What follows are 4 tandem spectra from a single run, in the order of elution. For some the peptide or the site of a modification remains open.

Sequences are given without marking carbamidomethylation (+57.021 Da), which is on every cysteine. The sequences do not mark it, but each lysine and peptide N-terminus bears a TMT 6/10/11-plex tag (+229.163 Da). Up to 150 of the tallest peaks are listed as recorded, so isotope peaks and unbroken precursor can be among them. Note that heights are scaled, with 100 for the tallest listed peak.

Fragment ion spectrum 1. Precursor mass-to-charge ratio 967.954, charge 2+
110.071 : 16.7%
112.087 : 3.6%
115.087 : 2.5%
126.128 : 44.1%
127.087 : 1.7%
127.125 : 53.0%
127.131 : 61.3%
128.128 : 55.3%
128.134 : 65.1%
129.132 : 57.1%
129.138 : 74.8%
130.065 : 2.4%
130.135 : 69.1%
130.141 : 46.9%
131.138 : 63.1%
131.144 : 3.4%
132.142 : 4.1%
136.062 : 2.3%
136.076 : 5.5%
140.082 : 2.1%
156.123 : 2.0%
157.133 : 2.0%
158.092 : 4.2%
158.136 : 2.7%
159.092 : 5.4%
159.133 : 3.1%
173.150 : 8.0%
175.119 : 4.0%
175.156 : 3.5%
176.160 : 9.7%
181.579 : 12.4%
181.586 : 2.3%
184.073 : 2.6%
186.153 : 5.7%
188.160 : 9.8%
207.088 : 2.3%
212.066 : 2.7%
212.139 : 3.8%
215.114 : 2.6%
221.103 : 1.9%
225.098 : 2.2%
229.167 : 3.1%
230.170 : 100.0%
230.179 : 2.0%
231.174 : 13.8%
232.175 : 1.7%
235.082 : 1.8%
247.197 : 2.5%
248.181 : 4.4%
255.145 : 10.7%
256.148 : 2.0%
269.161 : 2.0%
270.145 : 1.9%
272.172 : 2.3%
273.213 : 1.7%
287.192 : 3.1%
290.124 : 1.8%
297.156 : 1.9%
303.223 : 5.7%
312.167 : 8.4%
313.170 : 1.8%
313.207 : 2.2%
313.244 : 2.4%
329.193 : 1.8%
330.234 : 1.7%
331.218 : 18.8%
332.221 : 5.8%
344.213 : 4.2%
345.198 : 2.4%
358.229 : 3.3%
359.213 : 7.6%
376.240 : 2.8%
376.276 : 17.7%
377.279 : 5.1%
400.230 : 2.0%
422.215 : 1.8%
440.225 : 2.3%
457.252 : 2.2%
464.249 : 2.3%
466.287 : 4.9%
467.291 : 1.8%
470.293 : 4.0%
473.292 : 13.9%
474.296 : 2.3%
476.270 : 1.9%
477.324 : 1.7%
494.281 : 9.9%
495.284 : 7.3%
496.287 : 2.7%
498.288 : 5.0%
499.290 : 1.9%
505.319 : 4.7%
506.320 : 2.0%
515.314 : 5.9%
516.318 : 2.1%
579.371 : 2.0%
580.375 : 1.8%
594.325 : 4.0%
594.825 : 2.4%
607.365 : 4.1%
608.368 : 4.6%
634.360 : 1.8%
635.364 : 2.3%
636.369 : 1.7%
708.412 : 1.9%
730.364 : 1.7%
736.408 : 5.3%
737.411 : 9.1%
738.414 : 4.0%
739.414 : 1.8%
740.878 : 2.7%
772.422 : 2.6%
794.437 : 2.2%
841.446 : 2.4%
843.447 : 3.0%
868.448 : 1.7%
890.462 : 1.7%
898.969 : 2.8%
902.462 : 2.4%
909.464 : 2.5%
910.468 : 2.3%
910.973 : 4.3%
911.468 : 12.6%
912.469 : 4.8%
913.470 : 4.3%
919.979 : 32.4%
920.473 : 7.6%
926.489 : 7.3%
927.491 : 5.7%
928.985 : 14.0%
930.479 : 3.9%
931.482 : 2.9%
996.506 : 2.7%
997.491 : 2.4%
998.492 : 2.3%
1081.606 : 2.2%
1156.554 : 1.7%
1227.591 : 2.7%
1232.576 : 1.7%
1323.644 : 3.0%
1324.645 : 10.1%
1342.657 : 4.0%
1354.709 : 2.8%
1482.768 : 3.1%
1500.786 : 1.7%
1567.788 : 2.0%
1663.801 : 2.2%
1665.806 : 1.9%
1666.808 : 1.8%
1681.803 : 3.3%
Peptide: TYIEMES[Phospho]HEEK with an M+1 precursor 90%
Calculated monoisotopic mass: 1932.8946 Da
Explained intensity: 67%
Protein: Coatomer subunit delta (PF3D7_1134800, Q8II16)
Annotation: 110.071 (immonium H) | 126.128 (tag reporter) | 127.125 (tag reporter) | 127.131 (tag reporter) | 128.128 (tag reporter) | 128.134 (tag reporter) | 129.132 (tag reporter) | 129.138 (tag reporter) | 130.135 (tag reporter) | 130.141 (tag reporter) | 131.138 (tag reporter) | 131.144 (tag reporter) | 132.142 (tag reporter iso1) | 136.076 (immonium Y) | 230.170 (cleaved tag) | 231.174 (cleaved tag iso1) | 232.175 (cleaved tag iso2) | 303.223 (a1) | 331.218 (b1) | 332.221 (b1 iso1) | 376.276 (y1) | 377.279 (y1 iso1) | 466.287 (a2) | 467.291 (a2 iso1) | 476.270 (b2-H2O) | 494.281 (b2) | 505.319 (y2) | 506.320 (y2 iso1) | 579.371 (a3) | 580.375 (a3 iso1) | 607.365 (b3) | 608.368 (b3 iso1) | 634.360 (y3) | 635.364 (y3 iso1) | 636.369 (y3 iso2) | 708.412 (a4) | 736.408 (b4) | 737.411 (b4 iso1) | 738.414 (b4 iso2) | 739.414 (b4 iso3) | 1342.657 (y9-H3PO4)

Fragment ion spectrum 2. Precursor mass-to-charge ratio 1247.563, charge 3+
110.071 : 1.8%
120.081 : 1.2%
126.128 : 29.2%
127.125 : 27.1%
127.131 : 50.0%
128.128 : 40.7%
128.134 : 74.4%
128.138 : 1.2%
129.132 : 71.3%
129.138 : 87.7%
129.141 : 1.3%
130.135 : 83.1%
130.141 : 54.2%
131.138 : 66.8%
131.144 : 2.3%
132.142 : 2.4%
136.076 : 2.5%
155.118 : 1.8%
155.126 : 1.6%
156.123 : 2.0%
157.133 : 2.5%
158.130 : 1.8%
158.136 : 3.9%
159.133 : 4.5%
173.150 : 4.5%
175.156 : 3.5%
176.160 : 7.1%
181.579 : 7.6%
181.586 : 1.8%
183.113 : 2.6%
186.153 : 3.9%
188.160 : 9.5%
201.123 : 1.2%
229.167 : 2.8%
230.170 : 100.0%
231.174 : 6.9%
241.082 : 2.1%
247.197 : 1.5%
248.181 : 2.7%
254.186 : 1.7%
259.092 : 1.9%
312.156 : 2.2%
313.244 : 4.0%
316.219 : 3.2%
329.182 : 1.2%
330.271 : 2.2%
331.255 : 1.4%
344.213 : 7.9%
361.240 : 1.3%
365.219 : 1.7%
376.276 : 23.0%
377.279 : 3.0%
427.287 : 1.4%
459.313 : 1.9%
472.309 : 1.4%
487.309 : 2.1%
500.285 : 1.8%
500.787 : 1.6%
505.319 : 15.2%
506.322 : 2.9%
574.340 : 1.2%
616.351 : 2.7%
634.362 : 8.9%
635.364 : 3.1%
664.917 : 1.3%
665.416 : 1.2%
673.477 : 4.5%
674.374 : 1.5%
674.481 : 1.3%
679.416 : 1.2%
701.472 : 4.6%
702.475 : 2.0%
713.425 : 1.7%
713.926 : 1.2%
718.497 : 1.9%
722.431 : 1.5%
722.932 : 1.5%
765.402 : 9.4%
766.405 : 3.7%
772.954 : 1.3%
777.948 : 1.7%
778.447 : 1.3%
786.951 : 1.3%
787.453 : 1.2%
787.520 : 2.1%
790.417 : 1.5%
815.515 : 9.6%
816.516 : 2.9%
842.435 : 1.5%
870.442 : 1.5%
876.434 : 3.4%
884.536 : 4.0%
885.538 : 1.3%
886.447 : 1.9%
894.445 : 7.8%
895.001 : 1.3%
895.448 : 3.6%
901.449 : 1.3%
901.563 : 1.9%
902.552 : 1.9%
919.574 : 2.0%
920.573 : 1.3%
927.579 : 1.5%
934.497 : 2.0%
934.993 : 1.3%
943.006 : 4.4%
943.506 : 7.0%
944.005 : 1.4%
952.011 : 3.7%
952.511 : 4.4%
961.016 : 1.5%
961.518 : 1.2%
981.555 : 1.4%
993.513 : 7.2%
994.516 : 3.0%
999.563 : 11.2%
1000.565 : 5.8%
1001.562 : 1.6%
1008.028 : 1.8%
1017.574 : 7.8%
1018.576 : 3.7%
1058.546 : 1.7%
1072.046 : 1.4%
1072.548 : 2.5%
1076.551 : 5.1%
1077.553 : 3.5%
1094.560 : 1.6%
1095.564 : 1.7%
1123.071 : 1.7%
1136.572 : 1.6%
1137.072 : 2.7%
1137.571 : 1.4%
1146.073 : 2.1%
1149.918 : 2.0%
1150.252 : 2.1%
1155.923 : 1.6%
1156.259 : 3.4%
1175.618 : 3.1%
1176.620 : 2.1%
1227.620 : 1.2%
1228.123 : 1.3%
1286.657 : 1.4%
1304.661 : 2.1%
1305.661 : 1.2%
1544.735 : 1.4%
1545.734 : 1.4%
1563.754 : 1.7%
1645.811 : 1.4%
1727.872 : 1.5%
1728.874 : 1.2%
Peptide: NKNSDKS[Phospho]ET[Phospho]NDEEEVT[Phospho]VEMEEK 85% / NKNS[Phospho]DKSET[Phospho]NDEEEVT[Phospho]VEMEEK 15%
The peaks do not settle the modification site.
Calculated monoisotopic mass: 3739.6637 Da
Explained intensity: 82%
Protein: Uncharacterized protein (PF3D7_0822900, Q8IB63)
Annotation for the leading candidate: 126.128 (tag reporter) | 127.125 (tag reporter) | 127.131 (tag reporter) | 128.128 (tag reporter) | 128.134 (tag reporter) | 128.138 (tag reporter) | 129.132 (tag reporter) | 129.138 (tag reporter) | 129.141 (tag reporter) | 130.135 (tag reporter) | 130.141 (tag reporter) | 131.138 (tag reporter) | 131.144 (tag reporter) | 132.142 (tag reporter iso1) | 230.170 (cleaved tag) | 231.174 (cleaved tag iso1) | 316.219 (a1) | 344.213 (b1) | 376.276 (y1) | 377.279 (y1 iso1) | 487.309 (y2-H2O) | 500.285 (b5-H2O^2) | 500.787 (b5-H2O^2 iso1) | 505.319 (y2) | 506.322 (y2 iso1) | 616.351 (y3-H2O) | 634.362 (y3) | 635.364 (y3 iso1) | 673.477 (a2) | 674.481 (a2 iso1) | 701.472 (b2) | 702.475 (b2 iso1) | 722.431 (b7-H3PO4^2) | 722.932 (b7-H3PO4^2 iso1) | 765.402 (y4) | 766.405 (y4 iso1) | 786.951 (b8-H3PO4^2) | 787.453 (b8-H3PO4^2 iso1) | 787.520 (a3) | 815.515 (b3) | 816.516 (b3 iso1) | 876.434 (y5-H2O) | 884.536 (b4-H2O) | 885.538 (b4-H2O iso1) | 894.445 (y5) | 895.448 (y5 iso1) | 902.552 (b4) | 993.513 (y6) | 994.516 (y6 iso1) | 999.563 (b5-H2O) | 1000.565 (b5-H2O iso1) | 1001.562 (b5-H2O iso2) | 1017.574 (b5) | 1018.576 (b5 iso1) | 1076.551 (y7-H3PO4) | 1077.553 (y7-H3PO4 iso1) | 1175.618 (y8-H3PO4) | 1176.620 (y8-H3PO4 iso1) | 1304.661 (y9-H3PO4) | 1305.661 (y9-H3PO4 iso1)

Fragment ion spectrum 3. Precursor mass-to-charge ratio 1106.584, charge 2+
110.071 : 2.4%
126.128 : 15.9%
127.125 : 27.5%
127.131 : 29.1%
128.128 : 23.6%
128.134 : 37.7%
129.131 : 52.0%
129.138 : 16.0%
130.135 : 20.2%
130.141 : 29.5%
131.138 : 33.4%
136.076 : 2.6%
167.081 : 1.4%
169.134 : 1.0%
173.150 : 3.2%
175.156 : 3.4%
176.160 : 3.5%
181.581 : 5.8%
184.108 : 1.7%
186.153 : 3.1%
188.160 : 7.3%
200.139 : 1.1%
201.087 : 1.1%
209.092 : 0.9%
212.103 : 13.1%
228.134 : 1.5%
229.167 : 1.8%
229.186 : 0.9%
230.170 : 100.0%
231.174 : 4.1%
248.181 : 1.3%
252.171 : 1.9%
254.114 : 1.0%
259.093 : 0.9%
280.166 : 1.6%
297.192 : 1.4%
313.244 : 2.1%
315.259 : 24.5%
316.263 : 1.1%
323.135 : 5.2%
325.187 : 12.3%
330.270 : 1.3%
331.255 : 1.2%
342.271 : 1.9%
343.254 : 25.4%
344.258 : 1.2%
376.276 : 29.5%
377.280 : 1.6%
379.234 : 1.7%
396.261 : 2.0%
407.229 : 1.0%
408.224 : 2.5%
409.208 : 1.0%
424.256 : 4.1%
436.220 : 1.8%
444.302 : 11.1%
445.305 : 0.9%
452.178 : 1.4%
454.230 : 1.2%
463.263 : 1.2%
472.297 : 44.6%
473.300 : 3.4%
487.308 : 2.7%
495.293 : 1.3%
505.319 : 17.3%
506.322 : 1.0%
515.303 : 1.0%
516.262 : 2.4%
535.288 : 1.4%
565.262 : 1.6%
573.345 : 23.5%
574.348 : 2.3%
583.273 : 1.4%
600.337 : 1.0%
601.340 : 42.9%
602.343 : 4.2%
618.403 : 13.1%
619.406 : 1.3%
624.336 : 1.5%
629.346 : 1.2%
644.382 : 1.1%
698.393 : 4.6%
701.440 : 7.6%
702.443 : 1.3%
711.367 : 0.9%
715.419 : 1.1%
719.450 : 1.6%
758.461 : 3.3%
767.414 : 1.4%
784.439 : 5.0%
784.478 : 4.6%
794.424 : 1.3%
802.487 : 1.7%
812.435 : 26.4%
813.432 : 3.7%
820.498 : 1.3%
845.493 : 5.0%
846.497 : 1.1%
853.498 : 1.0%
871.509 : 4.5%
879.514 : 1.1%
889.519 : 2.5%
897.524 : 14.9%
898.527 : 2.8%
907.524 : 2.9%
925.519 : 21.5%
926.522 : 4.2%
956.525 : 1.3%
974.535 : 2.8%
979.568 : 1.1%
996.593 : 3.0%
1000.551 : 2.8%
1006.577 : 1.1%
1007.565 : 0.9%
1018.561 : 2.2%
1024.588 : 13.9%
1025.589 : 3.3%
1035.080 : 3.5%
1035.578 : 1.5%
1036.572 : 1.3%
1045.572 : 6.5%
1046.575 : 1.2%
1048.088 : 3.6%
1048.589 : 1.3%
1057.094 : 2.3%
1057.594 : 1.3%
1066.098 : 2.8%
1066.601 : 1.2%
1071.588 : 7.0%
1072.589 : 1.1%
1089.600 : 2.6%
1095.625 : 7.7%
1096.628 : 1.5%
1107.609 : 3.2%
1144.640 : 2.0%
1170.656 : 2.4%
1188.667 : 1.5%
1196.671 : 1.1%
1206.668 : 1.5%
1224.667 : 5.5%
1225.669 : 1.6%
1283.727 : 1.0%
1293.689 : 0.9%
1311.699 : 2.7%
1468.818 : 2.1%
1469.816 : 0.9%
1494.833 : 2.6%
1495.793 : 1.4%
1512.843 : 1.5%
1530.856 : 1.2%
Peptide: IEEPNLVAES[Phospho]TTIEK with an M+1 precursor 45% / IEEPNLVAEST[Phospho]TIEK with an M+1 precursor 35% / IEEPNLVAESTT[Phospho]IEK with an M+1 precursor 15%
The peaks do not settle the modification site.
Protein: Uncharacterized protein (PF3D7_1026600, Q8IJD6)
Annotation for the leading candidate: 126.128 (tag reporter) | 127.125 (tag reporter) | 127.131 (tag reporter) | 128.128 (tag reporter) | 128.134 (tag reporter) | 129.131 (tag reporter) | 129.138 (tag reporter) | 130.135 (tag reporter) | 130.141 (tag reporter) | 131.138 (tag reporter) | 184.108 (int PN-CO) | 200.139 (int NL-CO) | 201.087 (int AE) | 212.103 (int PN) | 228.134 (int NL) | 230.170 (cleaved tag) | 231.174 (cleaved tag iso1) | 259.093 (int EE) | 315.259 (a1) | 316.263 (a1 iso1) | 325.187 (int PNL) | 343.254 (b1) | 344.258 (b1 iso1) | 376.276 (y1) | 377.280 (y1 iso1) | 424.256 (int PNLV) | 444.302 (a2) | 445.305 (a2 iso1) | 454.230 (int EPNL) | 472.297 (b2) | 473.300 (b2 iso1) | 487.308 (y2-H2O) | 495.293 (int PNLVA) | 505.319 (y2) | 506.322 (y2 iso1) | 573.345 (a3) | 574.348 (a3 iso1) | 601.340 (b3) | 602.343 (b3 iso1) | 618.403 (y3) | 619.406 (y3 iso1) | 624.336 (int PNLVAE) | 698.393 (b4) | 701.440 (y4-H2O) | 702.443 (y4-H2O iso1) | 719.450 (y4) | 784.439 (a5) | 794.424 (b5-H2O) | 802.487 (y5-H2O) | 812.435 (b5) | 813.432 (b5 iso1) | 820.498 (y5) | 889.519 (y6-H3PO4) | 897.524 (a6) | 898.527 (a6 iso1) | 925.519 (b6) | 926.522 (b6 iso1) | 996.593 (a7) | 1006.577 (b7-H2O) | 1007.565 (b7-NH3) | 1018.561 (y7-H3PO4) | 1024.588 (b7) | 1025.589 (b7 iso1) | 1057.094 (p-H3PO4^2) | 1057.594 (p-H3PO4^2 iso1) | 1089.600 (y8-H3PO4) | 1095.625 (b8) | 1096.628 (b8 iso1) | 1188.667 (y9-H3PO4) | 1196.671 (a9) | 1224.667 (b9) | 1225.669 (b9 iso1) | 1293.689 (b10-H3PO4) | 1495.793 (b12-H3PO4) | 1512.843 (y12-H3PO4)

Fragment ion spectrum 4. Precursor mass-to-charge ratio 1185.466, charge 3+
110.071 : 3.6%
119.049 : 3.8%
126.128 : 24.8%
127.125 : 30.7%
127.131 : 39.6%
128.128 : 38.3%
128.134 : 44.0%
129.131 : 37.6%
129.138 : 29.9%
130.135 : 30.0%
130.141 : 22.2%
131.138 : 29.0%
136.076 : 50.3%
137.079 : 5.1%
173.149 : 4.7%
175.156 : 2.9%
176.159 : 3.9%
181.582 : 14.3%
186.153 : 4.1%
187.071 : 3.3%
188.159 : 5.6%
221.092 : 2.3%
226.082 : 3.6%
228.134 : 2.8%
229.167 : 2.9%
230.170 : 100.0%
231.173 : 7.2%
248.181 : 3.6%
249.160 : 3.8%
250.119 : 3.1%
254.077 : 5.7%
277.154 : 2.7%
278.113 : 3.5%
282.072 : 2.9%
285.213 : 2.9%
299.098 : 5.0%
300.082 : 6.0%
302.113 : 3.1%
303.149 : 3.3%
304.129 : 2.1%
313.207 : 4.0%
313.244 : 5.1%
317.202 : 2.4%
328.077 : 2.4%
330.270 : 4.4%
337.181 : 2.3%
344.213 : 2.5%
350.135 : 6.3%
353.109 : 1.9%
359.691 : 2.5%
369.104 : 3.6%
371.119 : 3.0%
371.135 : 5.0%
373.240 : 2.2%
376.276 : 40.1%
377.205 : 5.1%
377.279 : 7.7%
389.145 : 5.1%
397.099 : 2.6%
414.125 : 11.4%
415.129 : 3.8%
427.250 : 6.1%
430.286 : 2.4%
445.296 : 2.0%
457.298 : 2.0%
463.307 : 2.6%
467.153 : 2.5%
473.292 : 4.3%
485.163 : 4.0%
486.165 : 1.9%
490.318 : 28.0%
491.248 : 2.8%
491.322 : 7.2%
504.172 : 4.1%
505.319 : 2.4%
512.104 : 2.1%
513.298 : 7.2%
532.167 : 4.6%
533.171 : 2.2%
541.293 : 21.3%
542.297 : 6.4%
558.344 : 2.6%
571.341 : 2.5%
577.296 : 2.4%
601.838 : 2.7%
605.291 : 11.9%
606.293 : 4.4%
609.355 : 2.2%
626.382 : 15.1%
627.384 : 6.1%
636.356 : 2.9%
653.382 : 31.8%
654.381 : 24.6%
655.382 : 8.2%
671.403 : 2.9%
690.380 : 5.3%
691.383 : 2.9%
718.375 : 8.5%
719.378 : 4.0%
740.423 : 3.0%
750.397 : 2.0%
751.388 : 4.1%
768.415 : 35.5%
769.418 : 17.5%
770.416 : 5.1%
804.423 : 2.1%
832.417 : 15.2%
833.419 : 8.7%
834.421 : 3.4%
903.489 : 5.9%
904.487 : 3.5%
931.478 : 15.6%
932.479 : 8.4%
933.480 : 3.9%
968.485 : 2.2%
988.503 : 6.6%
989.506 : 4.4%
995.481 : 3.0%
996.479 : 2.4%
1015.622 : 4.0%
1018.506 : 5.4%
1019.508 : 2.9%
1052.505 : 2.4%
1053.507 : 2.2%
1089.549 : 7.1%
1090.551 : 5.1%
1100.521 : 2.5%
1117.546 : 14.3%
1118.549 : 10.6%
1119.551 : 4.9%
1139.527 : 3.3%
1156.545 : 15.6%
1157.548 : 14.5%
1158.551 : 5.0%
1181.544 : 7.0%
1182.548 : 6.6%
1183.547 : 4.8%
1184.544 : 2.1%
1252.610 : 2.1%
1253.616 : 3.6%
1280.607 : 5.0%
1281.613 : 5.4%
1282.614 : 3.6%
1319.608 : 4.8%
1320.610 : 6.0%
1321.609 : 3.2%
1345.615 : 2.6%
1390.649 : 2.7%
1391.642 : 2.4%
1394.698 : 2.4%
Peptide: M[Oxidation]NNINYGEY[Phospho]LNSDDAY[Phospho]S[Phospho]SSYDYNK 15% / M[Oxidation]NNINYGEY[Phospho]LNSDDAY[Phospho]SS[Phospho]SYDYNK 15% / M[Oxidation]NNINYGEY[Phospho]LNSDDAYS[Phospho]S[Phospho]SYDYNK 10% / M[Oxidation]NNINYGEYLNSDDAY[Phospho]S[Phospho]S[Phospho]SYDYNK 10%
The peaks do not settle the modification site.
Annotation for the leading candidate: 126.128 (tag reporter) | 127.125 (tag reporter) | 127.131 (tag reporter) | 128.128 (tag reporter) | 128.134 (tag reporter) | 129.131 (tag reporter) | 129.138 (tag reporter) | 130.135 (tag reporter) | 130.141 (tag reporter) | 131.138 (tag reporter) | 136.076 (immonium Y) | 137.079 (immonium Y iso1) | 230.170 (cleaved tag) | 231.173 (cleaved tag iso1) | 350.135 (int YGE) | 376.276 (y1) | 377.205 (b1) | 377.279 (y1 iso1) | 427.250 (b2-CH4SO) | 473.292 (y2-NH3) | 486.165 (int EY[Phospho]L) | 490.318 (y2) | 491.248 (b2) | 491.322 (y2 iso1) | 541.293 (b3-CH4SO) | 542.297 (b3-CH4SO iso1) | 577.296 (a3) | 605.291 (b3) | 606.293 (b3 iso1) | 636.356 (y3-NH3) | 653.382 (y3) | 654.381 (b4-CH4SO) | 655.382 (b4-CH4SO iso1) | 690.380 (a4) | 691.383 (a4 iso1) | 718.375 (b4) | 719.378 (b4 iso1) | 750.397 (y4-H2O) | 751.388 (y4-NH3) | 768.415 (y4) | 769.418 (y4 iso1) | 770.416 (y4 iso2) | 804.423 (a5) | 832.417 (b5) | 833.419 (b5 iso1) | 834.421 (b5 iso2) | 931.478 (y5) | 932.479 (y5 iso1) | 933.480 (y5 iso2) | 988.503 (b7-CH4SO) | 989.506 (b7-CH4SO iso1) | 995.481 (b6) | 996.479 (b6 iso1) | 1018.506 (y6) | 1019.508 (y6 iso1) | 1052.505 (b7) | 1053.507 (b7 iso1) | 1117.546 (b8-CH4SO) | 1118.549 (b8-CH4SO iso1) | 1119.551 (b8-CH4SO iso2) | 1181.544 (b8) | 1182.548 (b8 iso1) | 1183.547 (b8 iso2) | 1184.544 (b8 iso3)

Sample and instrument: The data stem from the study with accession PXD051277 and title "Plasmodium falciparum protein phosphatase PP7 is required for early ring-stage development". Source organism: Plasmodium falciparum 3D7. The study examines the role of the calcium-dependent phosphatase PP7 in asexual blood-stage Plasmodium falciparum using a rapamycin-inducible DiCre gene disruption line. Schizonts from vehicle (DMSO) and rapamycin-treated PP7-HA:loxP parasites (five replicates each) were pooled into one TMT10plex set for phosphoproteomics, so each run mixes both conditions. The sample: strain: 3D7 DiCre PP7-HA:loxP; material: schizonts (saponin-lysed parasite pellet); medium: RPMI 1640 with Albumax II in human erythrocytes; extract: SMOAC phosphopeptide enrichment, basic reversed-phase fractionation; tmt channels: vehicle (DMSO) vs rapamycin-induced PP7 disruption, 5 each; fraction: fraction 4. Digestion: trypsin. Peptides were fragmented with HCD and the spectra were recorded on Orbitrap Eclipse.